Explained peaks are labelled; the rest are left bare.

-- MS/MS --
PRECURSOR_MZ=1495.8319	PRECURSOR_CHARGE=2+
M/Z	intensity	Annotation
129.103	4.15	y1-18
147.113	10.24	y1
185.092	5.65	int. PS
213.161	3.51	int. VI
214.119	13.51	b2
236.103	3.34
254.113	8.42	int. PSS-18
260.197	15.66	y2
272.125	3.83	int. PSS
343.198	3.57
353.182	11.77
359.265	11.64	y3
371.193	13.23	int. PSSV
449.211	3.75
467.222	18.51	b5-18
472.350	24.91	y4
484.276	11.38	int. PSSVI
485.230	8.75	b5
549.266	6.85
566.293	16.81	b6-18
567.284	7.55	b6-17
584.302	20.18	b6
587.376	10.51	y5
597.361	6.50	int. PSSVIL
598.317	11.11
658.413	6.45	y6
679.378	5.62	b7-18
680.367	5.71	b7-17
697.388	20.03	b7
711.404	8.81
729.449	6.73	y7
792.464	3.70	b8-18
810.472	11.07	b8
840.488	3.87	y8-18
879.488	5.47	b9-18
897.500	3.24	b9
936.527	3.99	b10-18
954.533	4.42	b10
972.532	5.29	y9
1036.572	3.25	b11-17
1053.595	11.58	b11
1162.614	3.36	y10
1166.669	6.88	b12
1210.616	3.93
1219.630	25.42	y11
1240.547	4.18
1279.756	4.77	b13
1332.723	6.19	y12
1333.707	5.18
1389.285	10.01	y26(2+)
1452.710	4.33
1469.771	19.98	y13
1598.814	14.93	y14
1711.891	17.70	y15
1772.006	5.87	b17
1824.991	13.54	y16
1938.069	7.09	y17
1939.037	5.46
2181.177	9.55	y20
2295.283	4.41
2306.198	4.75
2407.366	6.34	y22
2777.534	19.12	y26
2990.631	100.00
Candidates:
* VNPSSVILSGVLLLEHLGW[Trp->Kynurenin]NEAADLVIK | 90%
Precursor mass error: +0.1 ppm | Matched intensity: 73% | Bond coverage: 23 of 27 | Protein match: Isocitrate dehydrogenase [NADP] (icd, P39126) | Residues: 357-384

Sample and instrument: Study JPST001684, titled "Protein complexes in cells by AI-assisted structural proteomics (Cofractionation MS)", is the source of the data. Sample source (organism): Bacillus subtilis subsp. subtilis str. 168. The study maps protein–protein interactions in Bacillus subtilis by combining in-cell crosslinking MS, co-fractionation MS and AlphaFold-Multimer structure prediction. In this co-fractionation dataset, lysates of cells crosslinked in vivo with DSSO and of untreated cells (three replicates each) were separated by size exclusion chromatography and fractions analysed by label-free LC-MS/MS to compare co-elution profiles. For digestion, trypsin was used. Measurements were performed with Q Exactive as the instrument.